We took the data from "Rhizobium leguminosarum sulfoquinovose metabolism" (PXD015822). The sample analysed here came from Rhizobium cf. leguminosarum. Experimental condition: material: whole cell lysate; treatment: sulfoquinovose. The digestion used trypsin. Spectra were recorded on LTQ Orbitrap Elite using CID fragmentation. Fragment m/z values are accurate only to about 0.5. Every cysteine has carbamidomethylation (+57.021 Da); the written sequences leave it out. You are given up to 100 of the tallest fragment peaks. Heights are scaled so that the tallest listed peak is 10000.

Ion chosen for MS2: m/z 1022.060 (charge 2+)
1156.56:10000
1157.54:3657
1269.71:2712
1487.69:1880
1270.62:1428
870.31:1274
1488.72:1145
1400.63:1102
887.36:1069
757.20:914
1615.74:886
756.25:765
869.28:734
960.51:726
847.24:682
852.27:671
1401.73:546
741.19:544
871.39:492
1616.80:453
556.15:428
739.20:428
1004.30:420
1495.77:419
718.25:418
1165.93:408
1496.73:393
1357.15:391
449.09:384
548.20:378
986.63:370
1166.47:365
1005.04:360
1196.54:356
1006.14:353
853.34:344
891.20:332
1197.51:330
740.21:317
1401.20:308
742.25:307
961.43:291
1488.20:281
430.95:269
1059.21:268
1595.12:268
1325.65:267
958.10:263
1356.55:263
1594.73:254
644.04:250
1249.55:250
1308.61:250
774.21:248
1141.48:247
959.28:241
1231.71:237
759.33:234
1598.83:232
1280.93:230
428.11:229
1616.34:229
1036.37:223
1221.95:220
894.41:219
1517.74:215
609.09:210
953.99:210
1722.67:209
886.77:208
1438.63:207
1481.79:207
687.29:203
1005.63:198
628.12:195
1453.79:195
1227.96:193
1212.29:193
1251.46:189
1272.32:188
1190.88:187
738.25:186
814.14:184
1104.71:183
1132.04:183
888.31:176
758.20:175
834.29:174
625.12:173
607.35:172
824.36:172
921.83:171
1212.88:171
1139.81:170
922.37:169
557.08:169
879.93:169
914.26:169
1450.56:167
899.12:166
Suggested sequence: LSNLQSMLPVLEAVVQSSK [confident, 99%]
Modified residues: none | Monoisotopic mass: 2042.1082 Da | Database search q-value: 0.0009 | Observed mass: 2042.105 Da | Order not fixed by the main ion series: L1-L4, P9-V10, A13-V14, Q16-K19
Labelled peaks:
m/z 449.09: y4
m/z 548.20: y5
m/z 718.25: y7
m/z 847.24: y8
m/z 960.51: y9
m/z 1156.56: y11
m/z 1269.71: y12
m/z 1400.63: y13
m/z 1487.69: y14
m/z 1615.74: y15
m/z 428.11: b4
m/z 556.15: b5
m/z 774.21: b7
m/z 887.36: b8
m/z 1196.54: b11
m/z 1325.65: b12
m/z 1495.77: b14
m/z 1594.73: b15
m/z 756.25: b7-18
m/z 757.20: b7-17
m/z 869.28: b8-18
m/z 870.31: b8-17
m/z 1308.61: b12-17
m/z 557.08: b5 iso1
m/z 758.20: b7-17 iso1
m/z 871.39: b8-17 iso1
m/z 888.31: b8 iso1
m/z 961.43: y9 iso1
m/z 1157.54: y11 iso1
m/z 1197.51: b11 iso1
m/z 1270.62: y12 iso1
m/z 1496.73: b14 iso1